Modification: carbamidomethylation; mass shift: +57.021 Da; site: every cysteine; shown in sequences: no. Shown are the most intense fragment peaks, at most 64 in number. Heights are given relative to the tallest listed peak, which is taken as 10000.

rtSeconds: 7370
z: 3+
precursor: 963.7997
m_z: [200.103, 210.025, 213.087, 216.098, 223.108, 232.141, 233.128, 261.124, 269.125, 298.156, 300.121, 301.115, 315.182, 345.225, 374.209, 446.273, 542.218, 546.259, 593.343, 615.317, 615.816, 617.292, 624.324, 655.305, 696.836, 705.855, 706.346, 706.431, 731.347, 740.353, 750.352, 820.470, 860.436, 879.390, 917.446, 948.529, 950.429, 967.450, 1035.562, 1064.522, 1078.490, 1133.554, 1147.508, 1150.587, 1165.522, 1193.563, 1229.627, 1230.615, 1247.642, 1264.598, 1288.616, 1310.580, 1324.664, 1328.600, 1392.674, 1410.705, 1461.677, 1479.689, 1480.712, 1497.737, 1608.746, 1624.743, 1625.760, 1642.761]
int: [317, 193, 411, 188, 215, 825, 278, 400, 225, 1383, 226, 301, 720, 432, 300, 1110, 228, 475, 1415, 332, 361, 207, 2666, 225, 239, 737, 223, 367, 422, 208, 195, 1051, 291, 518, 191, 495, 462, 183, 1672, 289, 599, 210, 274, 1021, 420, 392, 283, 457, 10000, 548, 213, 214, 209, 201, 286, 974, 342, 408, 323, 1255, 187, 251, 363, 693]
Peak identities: int. AQ 200.103 | int. PD 213.087 | int. QS 216.098 | y2 232.141 | int. PY-CO 233.128 | int. PY 261.124 | b2-NH3 298.156 | int. PDS 300.121 | b2 315.182 | y3 345.225 | int. PYL 374.209 | y4 446.273 | int. PDSQN 542.218 | int. PYLGD 546.259 | y5 593.343 | y11-H2O++ 615.317 | y11-NH3++ 615.816 | y11++ 624.324 | int. PDSQNL 655.305 | b12++ 696.836 | y12++ 705.855 | y6 706.431 | b13-H2O++ 731.347 | b13++ 740.353 | y7 820.470 | b7 860.436 | b8 917.446 | y8 948.529 | y9 1035.562 | b9 1064.522 | y10-NH3 1133.554 | y10 1150.587 | b10 1193.563 | y11-H2O 1229.627 | y11-NH3 1230.615 | y11 1247.642 | b11 1264.598 | b12 1392.674 | y12 1410.705 | b13-H2O 1461.677 | b13 1479.689 | y13-NH3 1480.712 | y13 1497.737 | b14-H2O 1624.743 | b14-H2O 13C 1625.760 | b14 1642.761
Likeliest peptide: WKPYLGDGFEAQSYPDSQNLFTLGR
Posterior probability: 99%
Could also be: none
Elemental formula: C133H189N33O40
Theoretical neutral mass: 2888.3770 Da
Precursor error: +0.1 ppm
Explained intensity: 88%
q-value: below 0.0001
Residues whose order the peaks leave open: W1-K2, P3-D7, G24-R25

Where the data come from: The proteins underwent trypsin digestion. Data were collected on Q Exactive.